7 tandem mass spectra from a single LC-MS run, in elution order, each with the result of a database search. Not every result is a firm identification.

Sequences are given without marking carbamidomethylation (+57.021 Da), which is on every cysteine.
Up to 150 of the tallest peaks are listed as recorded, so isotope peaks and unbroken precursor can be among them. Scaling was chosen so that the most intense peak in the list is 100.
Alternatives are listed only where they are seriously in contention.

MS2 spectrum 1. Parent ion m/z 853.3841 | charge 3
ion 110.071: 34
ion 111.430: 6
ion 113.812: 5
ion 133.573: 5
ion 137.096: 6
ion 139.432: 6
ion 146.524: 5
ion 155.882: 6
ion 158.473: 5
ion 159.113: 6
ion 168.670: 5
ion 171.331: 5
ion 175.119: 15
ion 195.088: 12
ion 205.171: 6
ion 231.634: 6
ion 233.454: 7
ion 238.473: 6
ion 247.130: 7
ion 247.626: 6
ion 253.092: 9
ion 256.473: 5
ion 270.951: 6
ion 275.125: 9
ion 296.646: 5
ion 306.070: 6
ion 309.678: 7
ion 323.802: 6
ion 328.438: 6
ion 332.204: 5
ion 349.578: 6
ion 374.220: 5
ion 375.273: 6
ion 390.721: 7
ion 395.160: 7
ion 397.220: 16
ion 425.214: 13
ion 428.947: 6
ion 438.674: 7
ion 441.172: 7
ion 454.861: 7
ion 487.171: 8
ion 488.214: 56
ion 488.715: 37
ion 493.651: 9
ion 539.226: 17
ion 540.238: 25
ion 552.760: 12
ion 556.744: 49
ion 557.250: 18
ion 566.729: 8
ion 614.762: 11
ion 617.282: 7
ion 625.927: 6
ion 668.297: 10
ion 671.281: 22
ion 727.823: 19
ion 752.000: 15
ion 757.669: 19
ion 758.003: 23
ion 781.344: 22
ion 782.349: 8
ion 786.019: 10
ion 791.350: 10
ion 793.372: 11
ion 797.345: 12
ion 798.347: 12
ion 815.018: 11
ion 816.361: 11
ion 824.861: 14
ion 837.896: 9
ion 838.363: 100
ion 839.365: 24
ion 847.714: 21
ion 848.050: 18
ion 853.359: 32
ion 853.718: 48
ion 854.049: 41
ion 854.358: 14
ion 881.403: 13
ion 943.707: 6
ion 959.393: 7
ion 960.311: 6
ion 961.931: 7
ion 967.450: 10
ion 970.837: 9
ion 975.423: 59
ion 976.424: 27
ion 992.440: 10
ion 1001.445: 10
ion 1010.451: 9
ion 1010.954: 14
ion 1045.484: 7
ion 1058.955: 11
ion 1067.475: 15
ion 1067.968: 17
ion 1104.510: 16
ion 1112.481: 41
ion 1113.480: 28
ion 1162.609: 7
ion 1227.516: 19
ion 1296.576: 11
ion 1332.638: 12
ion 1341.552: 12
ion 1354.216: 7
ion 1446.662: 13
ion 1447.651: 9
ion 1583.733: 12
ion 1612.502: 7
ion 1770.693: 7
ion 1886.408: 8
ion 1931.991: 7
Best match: VSTHDQELGHLNN[Deamidated]HHGGSSSSGGSR, probability 95%; else VSTHDQELGHLN[Deamidated]NHHGGSSSSGGSR, probability 5%
These differ only in where the modification sits.
Precursor error: +0.6 ppm; Matched intensity: 61%; Organism: Homo sapiens
Fragment annotation under the best match:
110.071  immonium H
159.113  a2
175.119  y1
195.088  internal-GH
247.130  internal-HH-CO
253.092  internal-HD
275.125  internal-HH
397.220  a4
425.214  b4
441.172  internal-STHD
488.214  y11(2+)
488.715  y11(2+)+i
540.238  b5
552.760  b10(2+)
556.744  y12(2+)
557.250  y12(2+)+i
668.297  b6
671.281  y14(2+)
727.823  y15(2+)
757.669  y22(3+)
758.003  y22(3+)+i
781.344  y9
782.349  y9+i
791.350  y23(3+)
797.345  b7
816.361  y17-NH3(2+)
824.861  y17(2+)
838.363  y10
839.365  y10+i
847.714  prec-NH3(3+)
848.050  prec-NH3(3+)+i
881.403  y18(2+)
967.450  b9
975.423  y11
976.424  y11+i
1001.445  y20-NH3(2+)
1058.955  y21-NH3(2+)
1067.475  y21(2+)
1067.968  y21(2+)+i
1104.510  b10
1112.481  y12
1113.480  y12+i
1227.516  y13
1341.552  y14
1446.662  b13
1583.733  b14

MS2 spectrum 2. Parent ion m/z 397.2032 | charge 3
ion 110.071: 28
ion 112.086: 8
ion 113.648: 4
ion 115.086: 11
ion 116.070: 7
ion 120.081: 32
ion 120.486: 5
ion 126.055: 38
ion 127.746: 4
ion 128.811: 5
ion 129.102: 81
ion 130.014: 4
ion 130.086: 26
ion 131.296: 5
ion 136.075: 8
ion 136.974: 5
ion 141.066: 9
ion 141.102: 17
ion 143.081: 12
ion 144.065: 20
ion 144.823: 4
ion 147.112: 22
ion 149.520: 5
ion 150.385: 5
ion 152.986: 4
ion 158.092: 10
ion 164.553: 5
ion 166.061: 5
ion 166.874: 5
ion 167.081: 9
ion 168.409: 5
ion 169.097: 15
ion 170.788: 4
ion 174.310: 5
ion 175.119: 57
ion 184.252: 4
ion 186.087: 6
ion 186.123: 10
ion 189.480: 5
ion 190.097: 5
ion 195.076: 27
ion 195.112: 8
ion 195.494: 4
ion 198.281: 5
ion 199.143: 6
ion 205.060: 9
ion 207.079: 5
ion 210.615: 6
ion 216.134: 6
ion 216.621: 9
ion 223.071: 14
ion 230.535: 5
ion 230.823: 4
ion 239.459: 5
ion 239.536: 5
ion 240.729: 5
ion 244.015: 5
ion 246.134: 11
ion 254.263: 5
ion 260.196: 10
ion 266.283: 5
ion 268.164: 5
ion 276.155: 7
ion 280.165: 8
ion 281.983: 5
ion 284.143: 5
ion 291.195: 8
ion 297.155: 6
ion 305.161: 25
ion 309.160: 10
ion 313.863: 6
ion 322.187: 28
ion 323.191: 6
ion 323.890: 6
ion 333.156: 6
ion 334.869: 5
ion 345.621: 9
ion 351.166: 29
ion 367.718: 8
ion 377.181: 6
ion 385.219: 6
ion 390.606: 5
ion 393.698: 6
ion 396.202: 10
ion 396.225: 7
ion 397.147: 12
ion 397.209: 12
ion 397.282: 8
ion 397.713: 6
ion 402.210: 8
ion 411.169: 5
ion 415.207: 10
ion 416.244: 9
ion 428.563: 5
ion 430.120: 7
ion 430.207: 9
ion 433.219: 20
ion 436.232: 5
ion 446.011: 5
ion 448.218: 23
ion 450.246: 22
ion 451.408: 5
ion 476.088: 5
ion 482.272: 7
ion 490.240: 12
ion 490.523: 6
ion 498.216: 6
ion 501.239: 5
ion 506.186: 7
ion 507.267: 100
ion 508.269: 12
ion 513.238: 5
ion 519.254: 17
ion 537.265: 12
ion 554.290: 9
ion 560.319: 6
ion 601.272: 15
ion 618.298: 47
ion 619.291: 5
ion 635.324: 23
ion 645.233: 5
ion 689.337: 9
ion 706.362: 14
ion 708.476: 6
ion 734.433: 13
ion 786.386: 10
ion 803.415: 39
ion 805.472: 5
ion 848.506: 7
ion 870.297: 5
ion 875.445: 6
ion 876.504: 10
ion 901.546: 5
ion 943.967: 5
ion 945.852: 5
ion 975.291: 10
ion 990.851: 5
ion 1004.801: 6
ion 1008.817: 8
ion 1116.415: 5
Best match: [Acetyl]-ESKPAQGQFR, probability 99%
Precursor error: -0.8 ppm; Matched intensity: 34%; Organism: Homo sapiens
Fragment annotation:
112.086  immonium R-NH3
120.081  immonium F
144.065  a1
158.092  y1-NH3
175.119  y1
297.155  internal-PAQ
305.161  y2-NH3
322.187  y2
323.191  y2+i
333.156  internal-GQF
393.698  y7-NH3(2+)
402.210  y7(2+)
433.219  y3-NH3
450.246  y3
490.240  y4-NH3
507.267  y4
508.269  y4+i
537.265  b5-H2O
618.298  y5-NH3
635.324  y5
689.337  y6-NH3
706.362  y6
786.386  y7-NH3
803.415  y7

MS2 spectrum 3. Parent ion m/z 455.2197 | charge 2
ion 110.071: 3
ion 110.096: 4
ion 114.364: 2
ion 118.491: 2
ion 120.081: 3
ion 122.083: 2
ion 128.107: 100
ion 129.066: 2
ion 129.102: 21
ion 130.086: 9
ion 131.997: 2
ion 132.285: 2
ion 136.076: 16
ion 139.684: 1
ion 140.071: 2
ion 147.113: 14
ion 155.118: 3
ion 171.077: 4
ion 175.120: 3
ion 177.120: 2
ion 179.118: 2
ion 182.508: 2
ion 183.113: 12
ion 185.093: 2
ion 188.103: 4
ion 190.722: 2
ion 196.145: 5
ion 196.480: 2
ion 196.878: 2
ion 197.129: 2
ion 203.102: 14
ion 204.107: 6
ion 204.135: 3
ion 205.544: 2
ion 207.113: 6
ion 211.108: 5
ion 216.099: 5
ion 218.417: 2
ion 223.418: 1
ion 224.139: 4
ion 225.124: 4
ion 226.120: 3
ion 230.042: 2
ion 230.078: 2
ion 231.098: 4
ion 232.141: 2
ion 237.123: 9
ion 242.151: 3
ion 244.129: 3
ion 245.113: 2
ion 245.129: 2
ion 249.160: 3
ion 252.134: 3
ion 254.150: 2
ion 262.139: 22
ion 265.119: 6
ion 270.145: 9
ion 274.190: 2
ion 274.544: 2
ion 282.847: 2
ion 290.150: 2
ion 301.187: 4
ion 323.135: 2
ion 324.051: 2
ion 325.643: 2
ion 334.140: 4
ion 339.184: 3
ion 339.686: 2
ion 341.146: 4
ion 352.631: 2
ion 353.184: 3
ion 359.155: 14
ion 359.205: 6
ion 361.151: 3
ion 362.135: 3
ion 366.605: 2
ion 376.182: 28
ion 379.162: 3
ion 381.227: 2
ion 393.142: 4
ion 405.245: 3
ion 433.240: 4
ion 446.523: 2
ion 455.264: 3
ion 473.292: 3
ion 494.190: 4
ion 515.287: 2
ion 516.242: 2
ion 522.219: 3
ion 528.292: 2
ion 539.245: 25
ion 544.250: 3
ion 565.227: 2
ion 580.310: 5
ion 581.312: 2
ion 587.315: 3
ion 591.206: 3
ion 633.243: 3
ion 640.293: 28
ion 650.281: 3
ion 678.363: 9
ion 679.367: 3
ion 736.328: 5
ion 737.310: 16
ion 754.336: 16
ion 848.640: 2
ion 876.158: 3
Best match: [Acetyl]-LNTYNDK, probability 99%
Precursor error: +1.0 ppm; Matched intensity: 62%; Organism: Homo sapiens
Fragment annotation:
128.107  a1
129.102  y1-H2O
130.086  y1-NH3
136.076  immonium Y
147.113  y1
188.103  internal-NT-CO
216.099  internal-NT
230.078  internal-ND
237.123  internal-TY-CO
242.151  a2
244.129  y2-H2O
245.113  y2-NH3
252.134  b2-H2O
262.139  y2
265.119  internal-TY
270.145  b2
353.184  b3-H2O
359.155  y3-NH3
361.151  internal-NTY-H2O
376.182  y3
379.162  internal-NTY
393.142  internal-YND
494.190  internal-TYND
516.242  b4-H2O
522.219  y4-NH3
539.245  y4
640.293  y5
736.328  y6-H2O
737.310  y6-NH3
754.336  y6

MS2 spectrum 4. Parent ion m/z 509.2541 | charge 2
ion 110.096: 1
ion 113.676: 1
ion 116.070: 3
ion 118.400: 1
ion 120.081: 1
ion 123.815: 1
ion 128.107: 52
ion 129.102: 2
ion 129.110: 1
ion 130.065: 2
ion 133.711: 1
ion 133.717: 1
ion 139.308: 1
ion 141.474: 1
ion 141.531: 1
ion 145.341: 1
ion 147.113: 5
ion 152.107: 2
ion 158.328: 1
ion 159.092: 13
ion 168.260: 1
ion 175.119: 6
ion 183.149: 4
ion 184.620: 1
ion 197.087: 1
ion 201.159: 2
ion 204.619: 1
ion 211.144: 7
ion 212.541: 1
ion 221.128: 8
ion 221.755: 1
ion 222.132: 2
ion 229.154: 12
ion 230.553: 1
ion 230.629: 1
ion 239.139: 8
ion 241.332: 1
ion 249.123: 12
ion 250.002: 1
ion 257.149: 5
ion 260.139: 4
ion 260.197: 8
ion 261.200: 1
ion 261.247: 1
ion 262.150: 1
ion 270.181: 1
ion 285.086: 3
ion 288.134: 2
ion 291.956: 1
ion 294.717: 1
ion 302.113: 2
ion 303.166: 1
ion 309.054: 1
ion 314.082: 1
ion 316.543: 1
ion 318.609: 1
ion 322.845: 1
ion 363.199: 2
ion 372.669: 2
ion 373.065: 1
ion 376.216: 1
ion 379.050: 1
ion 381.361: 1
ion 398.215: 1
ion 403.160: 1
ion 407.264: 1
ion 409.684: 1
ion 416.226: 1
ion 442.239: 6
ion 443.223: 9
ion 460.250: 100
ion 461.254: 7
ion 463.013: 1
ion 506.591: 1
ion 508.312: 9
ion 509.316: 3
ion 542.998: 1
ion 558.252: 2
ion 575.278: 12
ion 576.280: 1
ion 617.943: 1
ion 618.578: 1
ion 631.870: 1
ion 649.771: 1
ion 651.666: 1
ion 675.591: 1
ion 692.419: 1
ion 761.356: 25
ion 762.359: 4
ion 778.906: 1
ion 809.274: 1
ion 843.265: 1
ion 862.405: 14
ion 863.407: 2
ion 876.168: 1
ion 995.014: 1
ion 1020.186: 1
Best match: [Acetyl]-LTWDPTSR, probability 99%
Precursor error: +0.9 ppm; Matched intensity: 71%; Organism: Homo sapiens
Fragment annotation:
128.107  a1
129.110  a1+i
159.092  immonium W
175.119  y1
229.154  a2
230.629  y4(2+)
239.139  b2-H2O
257.149  b2
260.139  internal-TW-CO
262.150  y2
288.134  internal-TW
302.113  internal-WD
363.199  y3
372.669  y6-NH3(2+)
403.160  internal-TWD
442.239  y4-H2O
443.223  b3
460.250  y4
461.254  y4+i
558.252  b4
575.278  y5
576.280  y5+i
761.356  y6
762.359  y6+i
862.405  y7
863.407  y7+i

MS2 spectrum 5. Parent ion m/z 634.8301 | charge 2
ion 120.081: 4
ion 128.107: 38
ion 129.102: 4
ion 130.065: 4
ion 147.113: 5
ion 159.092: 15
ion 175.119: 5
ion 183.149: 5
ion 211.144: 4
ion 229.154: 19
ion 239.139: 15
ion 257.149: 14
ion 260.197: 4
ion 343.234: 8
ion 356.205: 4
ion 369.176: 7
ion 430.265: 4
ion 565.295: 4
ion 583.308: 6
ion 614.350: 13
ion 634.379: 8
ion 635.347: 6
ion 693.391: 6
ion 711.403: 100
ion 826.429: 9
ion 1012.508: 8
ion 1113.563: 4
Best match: [Acetyl]-ITWDPPSSPVK, probability 99%
Precursor error: +0.6 ppm; Matched intensity: 86%; Organism: Homo sapiens
Fragment annotation:
128.107  a1
129.102  y1-H2O
147.113  y1
159.092  immonium W
229.154  a2
239.139  b2-H2O
257.149  b2
343.234  y3
356.205  y7(2+)
369.176  internal-PPSS
430.265  y4
565.295  internal-PPSSPV
614.350  y6
693.391  y7-H2O
711.403  y7
826.429  y8
1012.508  y9
1113.563  y10

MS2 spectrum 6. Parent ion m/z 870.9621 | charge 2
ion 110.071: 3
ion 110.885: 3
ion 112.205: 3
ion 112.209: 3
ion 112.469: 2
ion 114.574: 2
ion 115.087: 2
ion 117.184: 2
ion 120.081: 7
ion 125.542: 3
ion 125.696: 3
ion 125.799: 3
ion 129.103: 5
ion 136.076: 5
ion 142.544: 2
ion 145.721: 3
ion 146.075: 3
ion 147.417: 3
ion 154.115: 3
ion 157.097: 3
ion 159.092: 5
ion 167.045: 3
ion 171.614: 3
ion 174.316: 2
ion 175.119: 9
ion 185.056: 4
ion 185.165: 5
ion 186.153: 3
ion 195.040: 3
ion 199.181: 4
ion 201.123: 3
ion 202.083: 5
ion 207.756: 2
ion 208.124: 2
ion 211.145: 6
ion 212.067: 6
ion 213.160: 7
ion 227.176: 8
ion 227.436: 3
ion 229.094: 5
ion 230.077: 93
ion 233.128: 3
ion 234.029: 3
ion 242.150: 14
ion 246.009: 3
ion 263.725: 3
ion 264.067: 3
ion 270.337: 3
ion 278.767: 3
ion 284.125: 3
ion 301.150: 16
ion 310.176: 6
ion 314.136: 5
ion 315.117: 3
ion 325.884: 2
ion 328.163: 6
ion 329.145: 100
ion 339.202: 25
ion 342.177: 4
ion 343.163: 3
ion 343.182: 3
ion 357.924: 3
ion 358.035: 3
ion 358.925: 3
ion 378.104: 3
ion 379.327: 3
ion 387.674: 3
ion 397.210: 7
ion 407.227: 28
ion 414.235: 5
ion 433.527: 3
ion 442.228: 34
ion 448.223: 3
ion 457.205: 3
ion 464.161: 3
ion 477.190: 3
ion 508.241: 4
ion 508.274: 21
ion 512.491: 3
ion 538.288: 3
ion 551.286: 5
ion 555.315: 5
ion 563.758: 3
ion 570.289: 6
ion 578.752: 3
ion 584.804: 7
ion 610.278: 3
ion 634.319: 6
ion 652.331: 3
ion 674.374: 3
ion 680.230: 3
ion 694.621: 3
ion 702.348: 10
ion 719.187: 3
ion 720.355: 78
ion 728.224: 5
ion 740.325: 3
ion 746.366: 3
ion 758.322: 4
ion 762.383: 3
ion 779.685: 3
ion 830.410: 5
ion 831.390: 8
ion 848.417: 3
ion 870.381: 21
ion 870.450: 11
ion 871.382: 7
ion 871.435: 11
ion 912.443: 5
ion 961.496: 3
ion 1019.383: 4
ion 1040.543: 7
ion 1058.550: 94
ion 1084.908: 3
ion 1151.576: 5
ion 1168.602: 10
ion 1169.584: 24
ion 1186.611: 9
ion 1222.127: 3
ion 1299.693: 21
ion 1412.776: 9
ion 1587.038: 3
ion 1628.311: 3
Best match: N[Deamidated]NVILQPLQPDTPYK, probability 50%; else NN[Deamidated]VILQPLQPDTPYK, probability 45%
These differ only in where the modification sits.
Organism: Homo sapiens
Fragment annotation under the best match:
129.103  y1-H2O
136.076  immonium Y
185.165  internal-VI-CO
199.181  internal-IL-CO
202.083  a2
211.145  internal-PL
212.067  b2-H2O
213.160  internal-VI
227.176  internal-IL
230.077  b2
242.150  internal-LQ
301.150  a3
310.176  y2
314.136  internal-PDT
329.145  b3
339.202  internal-LQP
407.227  y3
414.235  a4
442.228  b4
508.274  y4
538.288  b5-NH3
555.315  b5
584.804  y10-H2O(2+)
652.331  internal-PLQPDT
702.348  y6-H2O
720.355  y6
830.410  y7-H2O
831.390  y7-NH3
848.417  y7
961.496  y8
1040.543  y9-H2O
1058.550  y9
1168.602  y10-H2O
1169.584  y10-NH3
1186.611  y10
1299.693  y11
1412.776  y12

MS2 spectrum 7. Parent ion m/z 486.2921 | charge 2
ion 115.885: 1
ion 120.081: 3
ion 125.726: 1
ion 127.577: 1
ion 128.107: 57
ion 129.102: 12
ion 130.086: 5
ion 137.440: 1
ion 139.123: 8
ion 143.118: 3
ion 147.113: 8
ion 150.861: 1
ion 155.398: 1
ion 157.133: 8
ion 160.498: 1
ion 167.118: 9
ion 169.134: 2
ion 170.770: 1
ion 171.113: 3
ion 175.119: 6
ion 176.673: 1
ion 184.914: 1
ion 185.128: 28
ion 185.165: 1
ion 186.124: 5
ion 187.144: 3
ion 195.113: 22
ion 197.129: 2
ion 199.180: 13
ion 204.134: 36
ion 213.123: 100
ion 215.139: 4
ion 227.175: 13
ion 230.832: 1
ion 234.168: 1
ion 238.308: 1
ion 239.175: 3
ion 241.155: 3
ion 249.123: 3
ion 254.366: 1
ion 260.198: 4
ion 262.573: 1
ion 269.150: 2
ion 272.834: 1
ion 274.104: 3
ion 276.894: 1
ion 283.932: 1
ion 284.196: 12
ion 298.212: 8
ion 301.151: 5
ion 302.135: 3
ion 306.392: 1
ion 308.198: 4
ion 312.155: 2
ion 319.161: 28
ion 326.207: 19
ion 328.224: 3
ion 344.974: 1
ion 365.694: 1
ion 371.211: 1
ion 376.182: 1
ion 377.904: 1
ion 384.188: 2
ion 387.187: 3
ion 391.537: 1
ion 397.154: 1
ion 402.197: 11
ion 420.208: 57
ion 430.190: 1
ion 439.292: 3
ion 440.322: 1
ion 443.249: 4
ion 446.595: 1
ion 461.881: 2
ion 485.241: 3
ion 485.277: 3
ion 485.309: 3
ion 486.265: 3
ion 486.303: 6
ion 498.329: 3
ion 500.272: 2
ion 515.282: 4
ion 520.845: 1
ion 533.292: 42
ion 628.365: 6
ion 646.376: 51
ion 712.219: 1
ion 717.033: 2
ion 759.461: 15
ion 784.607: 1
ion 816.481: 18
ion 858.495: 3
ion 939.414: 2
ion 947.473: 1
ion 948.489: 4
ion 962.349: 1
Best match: [Acetyl]-IGILITDGK, probability 99%
Precursor error: -0.3 ppm; Matched intensity: 82%; Organism: Homo sapiens
Fragment annotation:
128.107  a1
129.102  y1-H2O
130.086  y1-NH3
143.118  internal-GI-CO
147.113  y1
171.113  internal-GI
185.128  a2
186.124  y2-H2O
187.144  internal-IT-CO
195.113  b2-H2O
197.129  internal-IT-H2O
199.180  internal-IL-CO
204.134  y2
213.123  b2
215.139  internal-IT
227.175  internal-IL
274.104  internal-TDG
284.196  internal-GIL
298.212  a3
301.151  y3-H2O
302.135  y3-NH3
308.198  b3-H2O
319.161  y3
326.207  b3
328.224  internal-LIT
387.187  internal-ITDG
402.197  y4-H2O
420.208  y4
439.292  b4
443.249  internal-LITD
515.282  y5-H2O
533.292  y5
628.365  y6-H2O
646.376  y6
759.461  y7
816.481  y8

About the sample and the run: The sample was sourced from Homo sapiens. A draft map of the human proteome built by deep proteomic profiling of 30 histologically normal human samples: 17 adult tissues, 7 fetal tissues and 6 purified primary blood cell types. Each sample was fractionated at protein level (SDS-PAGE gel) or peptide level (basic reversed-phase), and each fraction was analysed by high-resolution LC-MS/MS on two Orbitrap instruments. Recorded for this sample: clinical group: histologically normal; time: adult; material: testis; extract: SDS-PAGE gel protein fractionation; method: gel fractionation, LTQ Orbitrap Elite; fraction: 03. The digest was prepared with trypsin. Tandem mass spectra were obtained by HCD.